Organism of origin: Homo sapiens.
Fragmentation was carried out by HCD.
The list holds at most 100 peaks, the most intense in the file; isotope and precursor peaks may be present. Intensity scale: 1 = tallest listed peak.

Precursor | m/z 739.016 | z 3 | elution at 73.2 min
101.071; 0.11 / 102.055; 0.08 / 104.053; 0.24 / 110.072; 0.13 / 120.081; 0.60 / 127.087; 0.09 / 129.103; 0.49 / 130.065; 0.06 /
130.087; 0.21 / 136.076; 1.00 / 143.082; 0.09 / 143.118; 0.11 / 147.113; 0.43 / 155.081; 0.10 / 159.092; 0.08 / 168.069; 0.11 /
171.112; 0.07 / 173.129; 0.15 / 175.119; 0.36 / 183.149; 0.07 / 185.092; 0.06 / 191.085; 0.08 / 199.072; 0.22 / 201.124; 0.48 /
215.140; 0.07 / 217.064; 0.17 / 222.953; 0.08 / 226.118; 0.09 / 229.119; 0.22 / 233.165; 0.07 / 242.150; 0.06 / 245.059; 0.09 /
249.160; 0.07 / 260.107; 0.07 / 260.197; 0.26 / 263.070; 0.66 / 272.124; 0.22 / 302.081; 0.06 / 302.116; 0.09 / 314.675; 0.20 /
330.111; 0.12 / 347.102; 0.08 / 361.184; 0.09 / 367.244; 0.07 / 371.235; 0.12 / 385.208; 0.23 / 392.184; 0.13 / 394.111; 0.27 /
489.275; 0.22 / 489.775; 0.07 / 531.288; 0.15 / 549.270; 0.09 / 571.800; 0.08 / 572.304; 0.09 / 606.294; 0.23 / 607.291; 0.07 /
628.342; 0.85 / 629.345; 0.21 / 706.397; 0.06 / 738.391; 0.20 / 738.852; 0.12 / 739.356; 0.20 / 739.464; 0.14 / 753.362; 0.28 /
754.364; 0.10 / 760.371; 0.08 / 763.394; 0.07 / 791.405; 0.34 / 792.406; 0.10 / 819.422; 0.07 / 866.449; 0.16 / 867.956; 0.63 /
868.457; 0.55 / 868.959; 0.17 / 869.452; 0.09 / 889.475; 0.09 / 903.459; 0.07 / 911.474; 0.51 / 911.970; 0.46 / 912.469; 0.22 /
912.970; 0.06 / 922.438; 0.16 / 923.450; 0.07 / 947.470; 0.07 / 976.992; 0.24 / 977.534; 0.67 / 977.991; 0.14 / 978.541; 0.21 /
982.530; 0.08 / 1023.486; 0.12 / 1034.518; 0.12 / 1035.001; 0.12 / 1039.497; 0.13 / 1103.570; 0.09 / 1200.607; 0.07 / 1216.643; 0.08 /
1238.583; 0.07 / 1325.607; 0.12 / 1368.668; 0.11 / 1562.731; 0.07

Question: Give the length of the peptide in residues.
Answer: The peptide has 18 residues.

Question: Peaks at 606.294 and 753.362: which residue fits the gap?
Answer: A residue mass of 147.068, that of phenylalanine (F), matches the observed gap of 147.068.

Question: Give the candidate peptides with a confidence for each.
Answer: M[+15.9949]DMSPLRPQNYLFGC[+57.0215]ELK
Probability: 99%

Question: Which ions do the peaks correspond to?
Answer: 101.07: imm. Q, 102.06: imm. E, 104.05: imm. M, 120.08: imm. F, 129.10: y1-18, 130.09: y1-17, 136.08: imm. Y, 147.11: y1, 199.07: b2-64, 245.06: b2-18, 260.20: y2, 263.07: b2, 330.11: b3-64, 347.10: int GC[+57.0215]E, 367.24: int PLR, 394.11: b3, 549.27: y4, 606.29: y5, 706.40: int PLRPQN, 753.36: y6, 754.36: y6 isotope, 819.42: y13(2+), 866.45: y7, 867.96: y14(2+), 868.46: y14(2+) isotope, 868.96: y14(2+) 2nd isotope, 911.47: y15(2+), 911.97: y15(2+) isotope, 912.47: y15(2+) 2nd isotope, 912.97: y15(2+) 3rd isotope, 976.99: y16(2+), 1368.67: y11

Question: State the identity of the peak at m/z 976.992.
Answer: m/z 976.992 = y16(2+); the last 16 residues (MSPLRPQNYLFGCELK), charge 2+.

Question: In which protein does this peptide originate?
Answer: Nucleophosmin (NPM1, P06748), residues 7 to 24.

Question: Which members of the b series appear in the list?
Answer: b2 and b3.

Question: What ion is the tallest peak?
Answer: You are looking at imm. Y at m/z 136.076, which corresponds to the immonium ion of tyrosine.